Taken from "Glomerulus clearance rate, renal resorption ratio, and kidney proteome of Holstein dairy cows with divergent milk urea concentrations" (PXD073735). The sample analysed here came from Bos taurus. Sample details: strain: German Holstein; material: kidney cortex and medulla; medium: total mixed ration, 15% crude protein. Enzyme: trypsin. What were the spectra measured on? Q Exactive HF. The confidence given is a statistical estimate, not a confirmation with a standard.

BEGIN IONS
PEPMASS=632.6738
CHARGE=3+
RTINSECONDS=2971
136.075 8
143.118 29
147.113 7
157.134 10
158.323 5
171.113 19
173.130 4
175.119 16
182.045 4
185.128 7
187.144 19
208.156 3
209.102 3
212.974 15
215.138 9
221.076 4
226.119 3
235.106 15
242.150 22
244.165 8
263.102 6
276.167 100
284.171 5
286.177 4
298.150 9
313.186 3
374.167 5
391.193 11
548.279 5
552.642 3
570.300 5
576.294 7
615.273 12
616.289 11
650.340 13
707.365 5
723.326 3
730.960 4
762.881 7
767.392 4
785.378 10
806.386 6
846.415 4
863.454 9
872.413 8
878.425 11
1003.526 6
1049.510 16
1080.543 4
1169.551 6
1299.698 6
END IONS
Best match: AVALQNPQAHVIENLHAA - 90%
PTMs: none
Monoisotopic mass: 1895.0013 Da
Explained intensity: 26%
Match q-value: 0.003
Assigned peaks:
| m/z | ion |
|---|---|
| 143.118 | a2 |
| 171.113 | b2 |
| 242.150 | b3 |
| 298.150 | y3 |
| 313.186 | ALQ internal |
| 650.340 | y12^2 |
| 707.365 | y13^2 |
| 762.881 | y14-NH3^2 |
| 767.392 | y7 |
| 863.454 | y16^2 |
| 1003.526 | y9 |
| 1299.698 | y12 |